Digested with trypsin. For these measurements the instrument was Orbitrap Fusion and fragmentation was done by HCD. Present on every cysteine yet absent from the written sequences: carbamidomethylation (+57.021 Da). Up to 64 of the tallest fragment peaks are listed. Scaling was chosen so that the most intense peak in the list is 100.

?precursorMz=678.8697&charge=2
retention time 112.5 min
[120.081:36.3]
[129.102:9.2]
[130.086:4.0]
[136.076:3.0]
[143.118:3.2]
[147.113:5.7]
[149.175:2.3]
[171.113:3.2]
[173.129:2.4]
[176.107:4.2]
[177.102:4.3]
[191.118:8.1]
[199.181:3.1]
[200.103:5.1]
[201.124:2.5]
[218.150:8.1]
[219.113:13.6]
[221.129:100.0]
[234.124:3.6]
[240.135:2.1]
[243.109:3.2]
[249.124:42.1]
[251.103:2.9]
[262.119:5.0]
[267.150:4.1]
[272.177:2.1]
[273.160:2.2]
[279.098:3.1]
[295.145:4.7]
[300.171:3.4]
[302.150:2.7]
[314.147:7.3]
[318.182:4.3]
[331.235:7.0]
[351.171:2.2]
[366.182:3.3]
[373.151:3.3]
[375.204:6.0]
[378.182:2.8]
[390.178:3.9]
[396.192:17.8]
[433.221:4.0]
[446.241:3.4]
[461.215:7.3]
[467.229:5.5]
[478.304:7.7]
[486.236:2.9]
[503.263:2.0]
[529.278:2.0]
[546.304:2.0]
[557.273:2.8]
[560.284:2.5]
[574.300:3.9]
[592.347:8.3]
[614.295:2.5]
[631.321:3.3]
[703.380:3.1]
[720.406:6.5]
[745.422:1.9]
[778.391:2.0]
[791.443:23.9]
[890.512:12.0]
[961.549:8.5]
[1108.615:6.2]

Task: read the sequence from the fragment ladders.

Converting the precursor at m/z 678.8697 (2+) to neutral mass gives 1355.725 Da.

y series read C-terminus first; origin at water plus a proton (19.018):
y1 147.113: +128.095 = K
y2 218.150: +71.037 = A
y3 331.235: +113.085 = L/I
y4 478.304: +147.069 = F
y5 592.347: +114.043 = N
y6 720.406: +128.059 = Q
y7 791.443: +71.037 = A
y8 890.512: +99.069 = V
y9 961.549: +71.037 = A
y10 1108.615: +147.066 = F
Subtracting the last y ion from MH+: 248.12 = a gap that may be F + T (this step gives no order)

b series from the N-terminal end, starting value H+ (1.007):
b2 249.124: +248.117 = a gap that may be F + T (this step gives no order)
b3 396.192: +147.068 = F
b4 467.229: +71.037 = A

Result: [248.117 Da]FAVAQNFLAK, incomplete where a mass is shown. L is written for L/I.

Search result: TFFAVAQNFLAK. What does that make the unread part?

- TF: calculated 248.116, observed 248.117
Total: 1355.724 Da calculated, 1355.725 Da from the precursor.

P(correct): 99%
Ion assignments:
ion	m/z
y1	147.113
y2	218.150
y3	331.235
y4	478.304
y5	592.347
y6	720.406
y7	791.443
y8	890.512
y9	961.549
y10	1108.615
b2	249.124
b3	396.192
b4	467.229
y1-H2O	129.102
y1-NH3	130.086
y2-NH3	201.124
y6-NH3	703.380
y10-NH3 2+	546.304
b3-H2O	378.182
a2	221.129
int. AV-CO	143.118
int. AV	171.113
int. FA-CO	191.118
int. AQ	200.103
int. FA	219.113
int. NF-CO	234.124
int. QN	243.109
int. NF	262.119
int. FF-CO	267.150
int. FF	295.145
int. AQN	314.147
int. FAV	318.182
int. FFA	366.182
int. NFL	375.204
int. QNF	390.178
int. NFLA	446.241
int. AQNF	461.215
int. QNFL	503.263
imm(F)	120.081